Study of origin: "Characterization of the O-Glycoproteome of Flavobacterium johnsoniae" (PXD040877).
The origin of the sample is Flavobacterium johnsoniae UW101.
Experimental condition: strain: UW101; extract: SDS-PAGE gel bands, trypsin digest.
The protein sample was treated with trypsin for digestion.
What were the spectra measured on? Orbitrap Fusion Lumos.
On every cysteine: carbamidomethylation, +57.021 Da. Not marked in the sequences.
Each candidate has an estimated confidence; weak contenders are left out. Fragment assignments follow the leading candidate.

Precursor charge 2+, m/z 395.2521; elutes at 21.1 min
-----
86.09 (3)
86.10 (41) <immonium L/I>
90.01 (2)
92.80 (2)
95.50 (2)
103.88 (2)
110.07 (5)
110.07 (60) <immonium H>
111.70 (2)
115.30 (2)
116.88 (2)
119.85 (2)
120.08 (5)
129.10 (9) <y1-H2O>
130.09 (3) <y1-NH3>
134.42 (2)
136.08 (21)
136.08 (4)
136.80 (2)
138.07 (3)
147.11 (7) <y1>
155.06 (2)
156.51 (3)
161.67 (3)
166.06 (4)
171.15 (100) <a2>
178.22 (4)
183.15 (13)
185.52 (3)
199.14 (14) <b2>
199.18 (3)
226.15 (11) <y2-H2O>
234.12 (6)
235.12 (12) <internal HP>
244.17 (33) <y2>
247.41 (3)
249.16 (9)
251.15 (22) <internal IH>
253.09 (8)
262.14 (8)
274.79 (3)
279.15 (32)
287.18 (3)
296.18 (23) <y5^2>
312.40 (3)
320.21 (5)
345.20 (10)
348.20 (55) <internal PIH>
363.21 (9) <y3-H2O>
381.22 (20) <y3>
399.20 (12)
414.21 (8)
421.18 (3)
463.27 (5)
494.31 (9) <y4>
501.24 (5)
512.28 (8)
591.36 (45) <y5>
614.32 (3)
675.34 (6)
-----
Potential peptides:
#1 VVPIHPK | 95%
Mods: none | Elemental formula: C38H64N10O8 | Calculated monoisotopic mass: 788.4909 Da | Mass error: -1.5 ppm | Matched intensity: 67% | Cleavages seen: 5 of 6 | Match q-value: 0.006 | Neutral mass: 788.490 Da